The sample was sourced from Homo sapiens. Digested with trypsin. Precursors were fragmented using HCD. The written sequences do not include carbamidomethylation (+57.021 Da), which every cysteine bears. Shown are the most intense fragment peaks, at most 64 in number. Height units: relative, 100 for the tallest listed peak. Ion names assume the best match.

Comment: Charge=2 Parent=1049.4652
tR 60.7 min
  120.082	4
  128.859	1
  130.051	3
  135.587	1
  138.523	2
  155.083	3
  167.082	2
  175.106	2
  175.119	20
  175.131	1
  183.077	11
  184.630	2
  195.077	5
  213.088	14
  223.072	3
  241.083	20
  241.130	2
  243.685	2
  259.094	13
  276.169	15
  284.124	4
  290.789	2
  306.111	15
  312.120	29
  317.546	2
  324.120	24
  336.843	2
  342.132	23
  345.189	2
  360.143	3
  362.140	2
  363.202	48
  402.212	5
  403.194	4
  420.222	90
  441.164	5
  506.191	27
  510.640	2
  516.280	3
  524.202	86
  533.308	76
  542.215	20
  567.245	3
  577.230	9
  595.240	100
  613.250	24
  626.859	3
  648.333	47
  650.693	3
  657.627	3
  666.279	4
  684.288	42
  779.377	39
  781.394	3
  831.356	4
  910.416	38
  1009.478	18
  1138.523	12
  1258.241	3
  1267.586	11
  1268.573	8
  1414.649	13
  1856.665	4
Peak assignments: {"175.119": "y1", "276.169": "y2", "363.202": "y3", "420.222": "y4", "533.308": "y5", "648.333": "y6", "779.377": "y7", "910.416": "y8", "1009.478": "y9", "1138.523": "y10", "1267.586": "y11", "1414.649": "y12", "183.077": "b2", "312.120": "b3", "441.164": "b4", "542.215": "b5", "613.250": "b6", "684.288": "b7", "831.356": "b8", "345.189": "y3-H2O", "402.212": "y4-H2O", "403.194": "y4-NH3", "516.280": "y5-NH3", "524.202": "b5-H2O", "595.240": "b6-H2O", "666.279": "b7-H2O", "155.083": "a2", "284.124": "a3", "241.083": "int EE-H2O", "259.094": "int EE", "342.132": "int EET-H2O", "360.143": "int EET", "120.082": "Imm-F"}
What it could be: {"(pyro)-QAEETAAFEEVMMDIGSTR": 0.99}
Molecular formula: C87H136N22O34S2; Theoretical neutral mass: 2096.9031 Da; Matched intensity: 84%; Bonds covered: 17 of 18; Protein: CREB-regulated transcription coactivator 2 (CRTC2, Q53ET0); Neutral mass: 2096.916 Da